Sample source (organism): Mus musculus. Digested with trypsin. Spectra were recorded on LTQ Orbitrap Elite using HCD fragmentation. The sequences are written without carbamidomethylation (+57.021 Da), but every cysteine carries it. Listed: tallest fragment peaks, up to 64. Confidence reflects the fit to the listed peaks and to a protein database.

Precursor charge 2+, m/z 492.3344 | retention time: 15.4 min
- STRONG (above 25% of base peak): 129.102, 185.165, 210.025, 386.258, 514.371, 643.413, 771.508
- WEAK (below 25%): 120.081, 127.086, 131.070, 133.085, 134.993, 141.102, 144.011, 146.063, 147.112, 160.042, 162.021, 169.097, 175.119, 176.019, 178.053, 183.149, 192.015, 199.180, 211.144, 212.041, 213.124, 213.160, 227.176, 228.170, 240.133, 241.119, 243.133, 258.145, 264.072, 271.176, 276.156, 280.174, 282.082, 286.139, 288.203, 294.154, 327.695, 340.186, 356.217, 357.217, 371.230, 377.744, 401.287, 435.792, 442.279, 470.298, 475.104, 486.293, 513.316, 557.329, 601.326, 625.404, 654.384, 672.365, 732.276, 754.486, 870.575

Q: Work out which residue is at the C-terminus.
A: R = arginine.

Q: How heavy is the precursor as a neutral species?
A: The calculation (m/z − 1.00728) × 2 returns 982.654 Da.

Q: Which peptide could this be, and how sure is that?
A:
1) IVKEILIR (confident)

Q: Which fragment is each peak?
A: 175.12 [y1], 185.17 [a2], 199.18 [internal-IL-CO], 213.16 [b2], 227.18 [internal-IL], 228.17 [internal-VK], 240.13 [internal-KE-H2O], 243.13 [internal-EI], 258.15 [internal-KE], 271.18 [y2-NH3], 288.20 [y2], 356.22 [internal-EIL], 371.23 [internal-KEI], 377.74 [y6-NH3^2], 386.26 [y6^2], 401.29 [y3], 435.79 [y7^2], 470.30 [b4], 514.37 [y4], 625.40 [y5-H2O], 643.41 [y5], 754.49 [y6-NH3], 771.51 [y6], 870.58 [y7]

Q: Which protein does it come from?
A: Inositol 1,4,5-trisphosphate-gated calcium channel ITPR2 (Itpr2, Q9Z329), residues 1181 to 1188.

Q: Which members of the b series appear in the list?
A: b2 and b4.

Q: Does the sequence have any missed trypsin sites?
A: The chain stayed uncut after K3, which makes 1.